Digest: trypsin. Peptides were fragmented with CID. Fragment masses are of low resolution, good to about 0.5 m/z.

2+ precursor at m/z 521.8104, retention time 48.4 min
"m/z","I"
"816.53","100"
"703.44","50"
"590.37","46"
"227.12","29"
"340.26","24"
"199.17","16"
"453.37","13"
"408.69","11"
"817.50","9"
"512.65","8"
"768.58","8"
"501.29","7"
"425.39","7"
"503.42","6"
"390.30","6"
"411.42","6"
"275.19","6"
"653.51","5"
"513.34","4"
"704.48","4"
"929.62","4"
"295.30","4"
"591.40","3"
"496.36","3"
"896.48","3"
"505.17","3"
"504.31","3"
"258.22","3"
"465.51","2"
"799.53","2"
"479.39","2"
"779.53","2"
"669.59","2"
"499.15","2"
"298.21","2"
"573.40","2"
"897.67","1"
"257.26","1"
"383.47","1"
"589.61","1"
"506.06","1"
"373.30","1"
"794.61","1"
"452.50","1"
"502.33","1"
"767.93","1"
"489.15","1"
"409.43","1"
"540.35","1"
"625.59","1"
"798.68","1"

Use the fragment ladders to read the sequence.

The precursor is at m/z 521.8104, its charge is 2+, and its neutral mass is 1041.606 Da.

y ions: C-terminus first, starting mass water plus a proton (19.018):
y2 275.19: +256.17 = possibly K/Q + K/Q
y3 390.30: +115.11 = D
y5 590.37: +200.07 = a gap consistent with A + E, or C + P, or L/I + S, or T + V
y6 703.44: +113.07 = L/I
y7 816.53: +113.09 = L/I
y8 929.62: +113.09 = L/I
Final y -> MH+: 112.99 = L/I

b ions read from the N-terminal end; the starting point is a proton (1.007):
b2 227.12: +226.11 = a gap consistent with E + P, or L/I + L/I
b3 340.26: +113.14 = L/I
b4 453.37: +113.11 = L/I
b6 653.51: +200.14 = a gap consistent with A + E, or C + P, or L/I + S, or T + V
b7 768.58: +115.07 = D
b8 896.48: +127.90 = K/Q
What remains between the final b ion and the whole peptide (MH+, less water)? 128.12 = K/Q

That gives LLLL[gap 200.14]D(K/Q)(K/Q); these steps do not settle the rest. Leu and Ile weigh the same, so both are written L.

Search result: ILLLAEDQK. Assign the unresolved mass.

AE accounts for the 200.14 gap (calc. 200.080).
Calculated mass 1041.607 Da; observed 1041.606 Da.

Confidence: secure
Annotation: 199.17 [a2], 227.12 [b2], 258.22 [y2-NH3], 275.19 [y2], 340.26 [b3], 390.30 [y3], 408.69 [y7 2+], 425.39 [a4], 453.37 [b4], 465.51 [y8 2+], 496.36 [a5], 501.29 [y4-H2O], 512.65 [precursor-H2O 2+], 590.37 [y5], 591.40 [y5 M+1], 653.51 [b6], 703.44 [y6], 704.48 [y6 M+1], 768.58 [b7], 799.53 [y7-NH3], 816.53 [y7], 817.50 [y7 M+1], 896.48 [b8], 897.67 [b8 M+1], 929.62 [y8]